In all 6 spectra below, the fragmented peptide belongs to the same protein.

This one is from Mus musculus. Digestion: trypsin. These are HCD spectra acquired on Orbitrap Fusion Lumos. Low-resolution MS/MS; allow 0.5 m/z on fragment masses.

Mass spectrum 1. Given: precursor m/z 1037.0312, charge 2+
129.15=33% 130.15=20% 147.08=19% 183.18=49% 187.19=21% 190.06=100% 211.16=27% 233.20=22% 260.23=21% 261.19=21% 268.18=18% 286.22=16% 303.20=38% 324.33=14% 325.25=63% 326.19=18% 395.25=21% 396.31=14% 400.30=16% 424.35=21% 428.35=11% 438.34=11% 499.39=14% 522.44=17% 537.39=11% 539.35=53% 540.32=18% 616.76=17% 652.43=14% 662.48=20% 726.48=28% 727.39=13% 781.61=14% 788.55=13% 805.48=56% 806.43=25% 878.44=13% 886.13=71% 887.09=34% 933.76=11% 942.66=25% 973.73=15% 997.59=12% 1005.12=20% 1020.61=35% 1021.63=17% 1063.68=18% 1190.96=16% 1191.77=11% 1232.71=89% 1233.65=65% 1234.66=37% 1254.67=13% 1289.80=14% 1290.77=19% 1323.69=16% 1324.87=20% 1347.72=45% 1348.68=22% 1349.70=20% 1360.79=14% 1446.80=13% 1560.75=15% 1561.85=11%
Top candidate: [Acetyl]-M[Oxidation]LPINVDPDSKPGEYVLK
Conf.: 0.99
Also possible: none close
Peak labels:
129.15=33%(y1-H2O) 130.15=20%(unassigned) 147.08=19%(y1) 183.18=49%(unassigned) 187.19=21%(unassigned) 190.06=100%(b1) 211.16=27%(unassigned) 233.20=22%(unassigned) 260.23=21%(y2) 261.19=21%(unassigned) 268.18=18%(unassigned) 286.22=16%(unassigned) 303.20=38%(b2) 324.33=14%(unassigned) 325.25=63%(unassigned) 326.19=18%(unassigned) 395.25=21%(unassigned) 396.31=14%(unassigned) 400.30=16%(b3) 424.35=21%(unassigned) 428.35=11%(unassigned) 438.34=11%(unassigned) 499.39=14%(unassigned) 522.44=17%(y4) 537.39=11%(unassigned) 539.35=53%(unassigned) 540.32=18%(unassigned) 616.76=17%(unassigned) 652.43=14%(unassigned) 662.48=20%(unassigned) 726.48=28%(b6) 727.39=13%(b6 M+1) 781.61=14%(unassigned) 788.55=13%(y7-NH3) 805.48=56%(y7) 806.43=25%(y7 M+1) 878.44=13%(unassigned) 886.13=71%(y16++) 887.09=34%(unassigned) 933.76=11%(y17-H2O++ or y8) 942.66=25%(y17++) 973.73=15%(unassigned) 997.59=12%(unassigned) 1005.12=20%(unassigned) 1020.61=35%(y9) 1021.63=17%(y9 M+1) 1063.68=18%(unassigned) 1190.96=16%(unassigned) 1191.77=11%(unassigned) 1232.71=89%(y11) 1233.65=65%(y11 M+1) 1234.66=37%(unassigned) 1254.67=13%(unassigned) 1289.80=14%(unassigned) 1290.77=19%(unassigned) 1323.69=16%(unassigned) 1324.87=20%(unassigned) 1347.72=45%(y12) 1348.68=22%(unassigned) 1349.70=20%(unassigned) 1360.79=14%(unassigned) 1446.80=13%(y13) 1560.75=15%(y14) 1561.85=11%(y14 M+1)

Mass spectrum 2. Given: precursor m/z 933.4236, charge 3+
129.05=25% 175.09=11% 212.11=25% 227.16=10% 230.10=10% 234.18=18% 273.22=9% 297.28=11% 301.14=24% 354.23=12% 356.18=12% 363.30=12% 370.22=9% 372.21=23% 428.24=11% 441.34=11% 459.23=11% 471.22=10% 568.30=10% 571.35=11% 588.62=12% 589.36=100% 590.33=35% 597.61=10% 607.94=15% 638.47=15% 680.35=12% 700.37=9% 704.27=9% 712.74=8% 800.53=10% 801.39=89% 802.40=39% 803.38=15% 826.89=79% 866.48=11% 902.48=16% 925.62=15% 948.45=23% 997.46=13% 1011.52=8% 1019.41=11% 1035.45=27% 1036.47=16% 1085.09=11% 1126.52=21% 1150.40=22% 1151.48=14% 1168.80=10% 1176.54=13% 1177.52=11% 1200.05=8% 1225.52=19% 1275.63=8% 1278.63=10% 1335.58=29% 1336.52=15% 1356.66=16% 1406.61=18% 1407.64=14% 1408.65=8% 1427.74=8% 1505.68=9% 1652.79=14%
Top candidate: ASAAASGTTSSSNTVVAGQDSFPDPEESK
Conf.: 0.99
Also possible: none close
Peak labels:
129.05=25%(y1-H2O) 175.09=11%(unassigned) 212.11=25%(b3-H2O) 227.16=10%(unassigned) 230.10=10%(b3) 234.18=18%(y2) 273.22=9%(unassigned) 297.28=11%(unassigned) 301.14=24%(b4) 354.23=12%(b5-H2O) 356.18=12%(unassigned) 363.30=12%(y3) 370.22=9%(unassigned) 372.21=23%(b5) 428.24=11%(unassigned) 441.34=11%(unassigned) 459.23=11%(b6) 471.22=10%(unassigned) 568.30=10%(unassigned) 571.35=11%(y5-H2O) 588.62=12%(unassigned) 589.36=100%(y5) 590.33=35%(y5 M+1) 597.61=10%(unassigned) 607.94=15%(unassigned) 638.47=15%(b15-H2O++) 680.35=12%(unassigned) 700.37=9%(b9-H2O) 704.27=9%(y6) 712.74=8%(unassigned) 800.53=10%(unassigned) 801.39=89%(y7) 802.40=39%(y7 M+1) 803.38=15%(unassigned) 826.89=79%(unassigned) 866.48=11%(unassigned) 902.48=16%(unassigned) 925.62=15%(unassigned) 948.45=23%(y8) 997.46=13%(y19++) 1011.52=8%(unassigned) 1019.41=11%(unassigned) 1035.45=27%(y9) 1036.47=16%(y9 M+1) 1085.09=11%(unassigned) 1126.52=21%(unassigned) 1150.40=22%(y10) 1151.48=14%(y10 M+1) 1168.80=10%(unassigned) 1176.54=13%(b14-H2O) 1177.52=11%(b14-H2O M+1) 1200.05=8%(unassigned) 1225.52=19%(unassigned) 1275.63=8%(b15-H2O) 1278.63=10%(y11) 1335.58=29%(y12) 1336.52=15%(y12 M+1) 1356.66=16%(unassigned) 1406.61=18%(y13) 1407.64=14%(y13 M+1) 1408.65=8%(unassigned) 1427.74=8%(unassigned) 1505.68=9%(y14) 1652.79=14%(unassigned)

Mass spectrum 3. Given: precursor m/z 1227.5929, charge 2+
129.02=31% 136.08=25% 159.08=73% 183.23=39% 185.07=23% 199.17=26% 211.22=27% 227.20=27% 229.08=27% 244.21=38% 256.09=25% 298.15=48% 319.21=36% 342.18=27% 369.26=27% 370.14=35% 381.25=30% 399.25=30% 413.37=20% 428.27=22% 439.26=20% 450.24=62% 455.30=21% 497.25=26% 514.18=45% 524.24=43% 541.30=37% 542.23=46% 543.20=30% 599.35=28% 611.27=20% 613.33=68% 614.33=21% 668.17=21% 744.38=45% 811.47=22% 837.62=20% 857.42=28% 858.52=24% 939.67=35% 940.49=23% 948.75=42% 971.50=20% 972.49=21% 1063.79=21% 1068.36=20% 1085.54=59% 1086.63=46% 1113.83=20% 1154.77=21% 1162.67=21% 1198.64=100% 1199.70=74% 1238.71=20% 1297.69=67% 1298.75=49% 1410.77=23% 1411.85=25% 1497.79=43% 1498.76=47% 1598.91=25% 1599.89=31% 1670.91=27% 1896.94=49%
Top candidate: GNGWGSPEATSLVLNNLMYMTAK
Conf.: 0.99
Also possible: none close
Peak labels:
129.02=31%(unassigned) 136.08=25%(imm. Y) 159.08=73%(imm. W) 183.23=39%(unassigned) 185.07=23%(unassigned) 199.17=26%(unassigned) 211.22=27%(b3-H2O) 227.20=27%(unassigned) 229.08=27%(b3) 244.21=38%(unassigned) 256.09=25%(unassigned) 298.15=48%(unassigned) 319.21=36%(y3) 342.18=27%(unassigned) 369.26=27%(unassigned) 370.14=35%(unassigned) 381.25=30%(unassigned) 399.25=30%(unassigned) 413.37=20%(unassigned) 428.27=22%(unassigned) 439.26=20%(unassigned) 450.24=62%(y4) 455.30=21%(b5-NH3) 497.25=26%(unassigned) 514.18=45%(unassigned) 524.24=43%(unassigned) 541.30=37%(b6-H2O) 542.23=46%(b6-NH3) 543.20=30%(unassigned) 599.35=28%(unassigned) 611.27=20%(unassigned) 613.33=68%(y5) 614.33=21%(y5 M+1) 668.17=21%(unassigned) 744.38=45%(y6) 811.47=22%(unassigned) 837.62=20%(unassigned) 857.42=28%(y7) 858.52=24%(unassigned) 939.67=35%(unassigned) 940.49=23%(unassigned) 948.75=42%(y17++) 971.50=20%(y8) 972.49=21%(unassigned) 1063.79=21%(unassigned) 1068.36=20%(unassigned) 1085.54=59%(y9) 1086.63=46%(y9 M+1) 1113.83=20%(y20++) 1154.77=21%(unassigned) 1162.67=21%(unassigned) 1198.64=100%(y10) 1199.70=74%(y10 M+1) 1238.71=20%(b13-H2O) 1297.69=67%(y11) 1298.75=49%(y11 M+1) 1410.77=23%(y12) 1411.85=25%(y12 M+1) 1497.79=43%(y13) 1498.76=47%(y13 M+1) 1598.91=25%(y14) 1599.89=31%(y14 M+1) 1670.91=27%(unassigned) 1896.94=49%(unassigned)

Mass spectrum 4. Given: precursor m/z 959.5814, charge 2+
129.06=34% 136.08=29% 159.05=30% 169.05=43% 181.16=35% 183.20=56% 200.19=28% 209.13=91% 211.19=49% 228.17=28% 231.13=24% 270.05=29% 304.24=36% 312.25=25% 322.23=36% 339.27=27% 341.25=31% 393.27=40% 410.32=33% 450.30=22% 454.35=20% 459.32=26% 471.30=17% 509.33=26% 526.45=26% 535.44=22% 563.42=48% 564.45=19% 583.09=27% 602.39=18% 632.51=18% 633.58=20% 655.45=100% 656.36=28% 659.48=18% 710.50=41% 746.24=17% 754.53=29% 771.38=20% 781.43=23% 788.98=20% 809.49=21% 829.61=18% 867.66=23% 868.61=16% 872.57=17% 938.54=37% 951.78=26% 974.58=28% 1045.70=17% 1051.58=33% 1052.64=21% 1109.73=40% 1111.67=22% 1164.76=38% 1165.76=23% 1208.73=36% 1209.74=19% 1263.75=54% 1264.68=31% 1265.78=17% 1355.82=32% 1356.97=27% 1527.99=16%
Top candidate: HALAGLFVEILVPVAAAVK
Conf.: 0.99
Also possible: none close
Peak labels:
129.06=34%(y1-H2O) 136.08=29%(unassigned) 159.05=30%(unassigned) 169.05=43%(unassigned) 181.16=35%(a2) 183.20=56%(unassigned) 200.19=28%(unassigned) 209.13=91%(b2) 211.19=49%(unassigned) 228.17=28%(y2-H2O) 231.13=24%(unassigned) 270.05=29%(unassigned) 304.24=36%(b3-H2O) 312.25=25%(unassigned) 322.23=36%(b3) 339.27=27%(unassigned) 341.25=31%(unassigned) 393.27=40%(b4) 410.32=33%(unassigned) 450.30=22%(b5) 454.35=20%(unassigned) 459.32=26%(y5) 471.30=17%(unassigned) 509.33=26%(unassigned) 526.45=26%(b10++) 535.44=22%(a6) 563.42=48%(b6) 564.45=19%(b6 M+1) 583.09=27%(b11++) 602.39=18%(unassigned) 632.51=18%(b12++) 633.58=20%(unassigned) 655.45=100%(y7) 656.36=28%(y7 M+1) 659.48=18%(unassigned) 710.50=41%(b7) 746.24=17%(unassigned) 754.53=29%(y8) 771.38=20%(unassigned) 781.43=23%(a8) 788.98=20%(unassigned) 809.49=21%(b8) 829.61=18%(unassigned) 867.66=23%(y9) 868.61=16%(y9 M+1) 872.57=17%(unassigned) 938.54=37%(b9) 951.78=26%(unassigned) 974.58=28%(unassigned) 1045.70=17%(unassigned) 1051.58=33%(b10) 1052.64=21%(b10 M+1) 1109.73=40%(y11) 1111.67=22%(unassigned) 1164.76=38%(b11) 1165.76=23%(b11 M+1) 1208.73=36%(y12) 1209.74=19%(y12 M+1) 1263.75=54%(b12) 1264.68=31%(b12 M+1) 1265.78=17%(unassigned) 1355.82=32%(y13) 1356.97=27%(y13 M+1) 1527.99=16%(unassigned)

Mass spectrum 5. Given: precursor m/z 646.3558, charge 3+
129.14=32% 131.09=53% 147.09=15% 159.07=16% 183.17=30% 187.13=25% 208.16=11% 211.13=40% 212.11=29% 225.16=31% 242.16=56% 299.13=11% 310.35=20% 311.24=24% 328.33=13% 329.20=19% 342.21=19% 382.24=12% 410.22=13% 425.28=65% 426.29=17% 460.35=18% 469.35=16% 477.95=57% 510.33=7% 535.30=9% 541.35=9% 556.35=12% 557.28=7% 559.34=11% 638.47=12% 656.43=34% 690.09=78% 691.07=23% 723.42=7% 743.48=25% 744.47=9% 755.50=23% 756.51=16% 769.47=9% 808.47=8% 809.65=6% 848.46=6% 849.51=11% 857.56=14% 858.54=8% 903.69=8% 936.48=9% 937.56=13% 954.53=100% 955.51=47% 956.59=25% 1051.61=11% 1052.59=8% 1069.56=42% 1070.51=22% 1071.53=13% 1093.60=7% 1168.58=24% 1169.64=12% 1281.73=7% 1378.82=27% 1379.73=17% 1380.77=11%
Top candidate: LQSVMPLVDPNSPVNAKK
Conf.: 0.99
Also possible: none close
Peak labels:
129.14=32%(y1-H2O) 131.09=53%(unassigned) 147.09=15%(y1) 159.07=16%(unassigned) 183.17=30%(unassigned) 187.13=25%(unassigned) 208.16=11%(unassigned) 211.13=40%(unassigned) 212.11=29%(unassigned) 225.16=31%(b2-NH3) 242.16=56%(b2) 299.13=11%(unassigned) 310.35=20%(unassigned) 311.24=24%(b3-H2O) 328.33=13%(unassigned) 329.20=19%(b3) 342.21=19%(unassigned) 382.24=12%(unassigned) 410.22=13%(b4-H2O) 425.28=65%(unassigned) 426.29=17%(unassigned) 460.35=18%(y4) 469.35=16%(unassigned) 477.95=57%(y9++) 510.33=7%(unassigned) 535.30=9%(y10++) 541.35=9%(unassigned) 556.35=12%(unassigned) 557.28=7%(unassigned) 559.34=11%(y5 or b5) 638.47=12%(y6-H2O) 656.43=34%(y6) 690.09=78%(y13++ or b13++) 691.07=23%(unassigned) 723.42=7%(unassigned) 743.48=25%(y7) 744.47=9%(y7 M+1) 755.50=23%(y14++) 756.51=16%(unassigned) 769.47=9%(b7) 808.47=8%(unassigned) 809.65=6%(unassigned) 848.46=6%(y16++) 849.51=11%(unassigned) 857.56=14%(y8) 858.54=8%(y8 M+1) 903.69=8%(y17-H2O++) 936.48=9%(unassigned) 937.56=13%(y9-NH3) 954.53=100%(y9) 955.51=47%(y9 M+1) 956.59=25%(unassigned) 1051.61=11%(y10-H2O) 1052.59=8%(unassigned) 1069.56=42%(y10) 1070.51=22%(y10 M+1) 1071.53=13%(unassigned) 1093.60=7%(unassigned) 1168.58=24%(y11) 1169.64=12%(y11 M+1) 1281.73=7%(unassigned) 1378.82=27%(y13 or b13) 1379.73=17%(unassigned) 1380.77=11%(unassigned)

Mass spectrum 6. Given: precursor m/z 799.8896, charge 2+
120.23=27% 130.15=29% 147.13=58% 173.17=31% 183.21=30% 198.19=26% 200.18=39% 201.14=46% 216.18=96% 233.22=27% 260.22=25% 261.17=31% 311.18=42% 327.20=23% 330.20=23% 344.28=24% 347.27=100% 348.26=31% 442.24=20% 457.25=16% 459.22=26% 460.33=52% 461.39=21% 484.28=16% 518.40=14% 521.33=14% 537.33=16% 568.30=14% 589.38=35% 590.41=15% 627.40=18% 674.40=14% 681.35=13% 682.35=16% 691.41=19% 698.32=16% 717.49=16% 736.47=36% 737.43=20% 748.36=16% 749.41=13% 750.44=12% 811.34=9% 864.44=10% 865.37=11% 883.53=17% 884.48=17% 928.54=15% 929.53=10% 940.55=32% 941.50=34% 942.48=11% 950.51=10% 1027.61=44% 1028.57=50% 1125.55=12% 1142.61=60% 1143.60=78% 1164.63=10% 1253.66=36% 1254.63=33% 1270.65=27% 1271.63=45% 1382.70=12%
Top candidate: [Acetyl]-ASQQDSGFFEISIK
Conf.: 0.99
Also possible: none close
Peak labels:
120.23=27%(imm. F) 130.15=29%(y1-NH3) 147.13=58%(y1) 173.17=31%(a2) 183.21=30%(unassigned) 198.19=26%(unassigned) 200.18=39%(unassigned) 201.14=46%(b2) 216.18=96%(unassigned) 233.22=27%(unassigned) 260.22=25%(y2) 261.17=31%(unassigned) 311.18=42%(b3-H2O) 327.20=23%(unassigned) 330.20=23%(y3-NH3) 344.28=24%(unassigned) 347.27=100%(y3) 348.26=31%(unassigned) 442.24=20%(y7++ or y4-H2O) 457.25=16%(b4) 459.22=26%(unassigned) 460.33=52%(y4) 461.39=21%(y4 M+1) 484.28=16%(unassigned) 518.40=14%(unassigned) 521.33=14%(unassigned) 537.33=16%(unassigned) 568.30=14%(unassigned) 589.38=35%(y5) 590.41=15%(y5 M+1) 627.40=18%(unassigned) 674.40=14%(unassigned) 681.35=13%(unassigned) 682.35=16%(unassigned) 691.41=19%(unassigned) 698.32=16%(b7-H2O) 717.49=16%(unassigned) 736.47=36%(y6) 737.43=20%(y6 M+1) 748.36=16%(unassigned) 749.41=13%(unassigned) 750.44=12%(unassigned) 811.34=9%(unassigned) 864.44=10%(unassigned) 865.37=11%(unassigned) 883.53=17%(y7) 884.48=17%(unassigned) 928.54=15%(unassigned) 929.53=10%(unassigned) 940.55=32%(y8) 941.50=34%(unassigned) 942.48=11%(unassigned) 950.51=10%(unassigned) 1027.61=44%(y9) 1028.57=50%(unassigned) 1125.55=12%(y10-NH3) 1142.61=60%(y10) 1143.60=78%(unassigned) 1164.63=10%(unassigned) 1253.66=36%(y11-NH3) 1254.63=33%(y11-NH3 M+1) 1270.65=27%(y11) 1271.63=45%(unassigned) 1382.70=12%(unassigned)

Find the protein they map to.
Protein furry homolog (Fry, E9Q8I9).